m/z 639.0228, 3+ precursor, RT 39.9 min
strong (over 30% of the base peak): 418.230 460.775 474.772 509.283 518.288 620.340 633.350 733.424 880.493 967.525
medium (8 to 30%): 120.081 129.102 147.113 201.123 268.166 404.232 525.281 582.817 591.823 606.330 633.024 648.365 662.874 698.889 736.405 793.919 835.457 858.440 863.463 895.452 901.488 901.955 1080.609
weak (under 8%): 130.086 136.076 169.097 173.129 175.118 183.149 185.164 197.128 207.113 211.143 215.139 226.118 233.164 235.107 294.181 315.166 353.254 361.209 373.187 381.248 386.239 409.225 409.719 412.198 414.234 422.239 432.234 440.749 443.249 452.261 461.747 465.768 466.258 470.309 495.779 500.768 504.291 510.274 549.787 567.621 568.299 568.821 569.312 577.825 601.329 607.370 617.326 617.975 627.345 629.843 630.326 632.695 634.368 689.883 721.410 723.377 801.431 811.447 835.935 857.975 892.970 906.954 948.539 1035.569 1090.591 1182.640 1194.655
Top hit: LSLRHNNLSFITPGAFK
Est. probability: 99%
Runners-up: nothing close
PTMs: none
Formula: C88H139N25O23
Mass error: -0.5 ppm
Matched intensity: 73%
Cleavages seen: 15 of 16
Identified fragments: Imm-F = 120.081 | y1-H2O = 129.102 | y1-NH3 = 130.086 | y1 = 147.113 | a2 = 173.129 | int IT-H2O = 197.128 | b2 = 201.123 | int SF-CO = 207.113 | int IT = 215.139 | int PGA = 226.118 | int SF = 235.107 | y2 = 294.181 | int NLS = 315.166 | b6(2+) = 361.209 | int PGAF = 373.187 | y4-H2O = 404.232 | b7-H2O(2+) = 409.225 | b7-NH3(2+) = 409.719 | b7(2+) = 418.230 | y4 = 422.239 | y8-NH3(2+) = 432.234 | y8(2+) = 440.749 | b8-H2O(2+) = 465.768 | b8-NH3(2+) = 466.258 | b4 = 470.309 | b8(2+) = 474.772 | b9-H2O(2+) = 509.283 | b9(2+) = 518.288 | b10-H2O(2+) = 582.817 | b10(2+) = 591.823 | y16(3+) = 601.329 | b5 = 607.370 | y6 = 620.340 | prec-H2O(3+) = 633.024 | prec-NH3(3+) = 633.350 | b11(2+) = 648.365 | b12-H2O(2+) = 689.883 | b12(2+) = 698.889 | b6 = 721.410 | y13(2+) = 723.377 | y7 = 733.424 | y14(2+) = 801.431 | b15(2+) = 811.447 | b7 = 835.457 | y15(2+) = 857.975 | y8-NH3 = 863.463 | y8 = 880.493 | y16-NH3(2+) = 892.970 | y16(2+) = 901.488 | b8 = 948.539 | y9 = 967.525 | b9 = 1035.569 | y10 = 1080.609 | b10 = 1182.640 | y11 = 1194.655

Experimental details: Sample details: run type: standard. Fragmentation mode: HCD. Source: synthetic peptides.